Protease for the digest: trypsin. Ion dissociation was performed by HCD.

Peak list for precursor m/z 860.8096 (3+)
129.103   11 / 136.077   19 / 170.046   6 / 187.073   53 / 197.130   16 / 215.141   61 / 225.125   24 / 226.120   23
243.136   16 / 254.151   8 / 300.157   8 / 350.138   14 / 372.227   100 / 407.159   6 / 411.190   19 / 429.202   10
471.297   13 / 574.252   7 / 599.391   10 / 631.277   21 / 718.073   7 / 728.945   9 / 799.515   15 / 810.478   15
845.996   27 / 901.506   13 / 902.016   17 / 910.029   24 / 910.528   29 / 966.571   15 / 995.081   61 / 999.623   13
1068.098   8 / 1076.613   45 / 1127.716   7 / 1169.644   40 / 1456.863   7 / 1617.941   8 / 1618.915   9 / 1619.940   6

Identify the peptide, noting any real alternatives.
#1 ELGEYGLQAYTEVKTVTVKVPQK - near certain, 99%

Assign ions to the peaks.
129.103 is y1-H2O+, 136.077 is Imm-Y, 187.073 is internal GE, 197.130 is internal VP, 215.141 is a2+, 225.125 is b2-H2O+, 226.120 is internal PQ, 243.136 is b2+, 300.157 is b3+, 350.138 is internal GEY, 372.227 is y3+, 407.159 is internal GEYG, 411.190 is b4-H2O+, 429.202 is b4+, 471.297 is y4+, 574.252 is b5-H2O+, 599.391 is y5+, 631.277 is b6-H2O+, 728.945 is y13++, 799.515 is y7+, 810.478 is y14++, 845.996 is y15++, 901.506 is y16-NH3++, 902.016 is y16-NH3++ M+1, 910.029 is y16++, 910.528 is y16++ M+1, 966.571 is y17++, 995.081 is y18++, 999.623 is y9+, 1068.098 is y19-NH3++, 1076.613 is y19++, 1127.716 is y10+, 1169.644 is y21++, 1456.863 is y13+, 1619.940 is y14+

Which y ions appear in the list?
y3, y4, y5, y7, y9, y10, y13, y14, y15, y16, y17, y18, y19 and y21.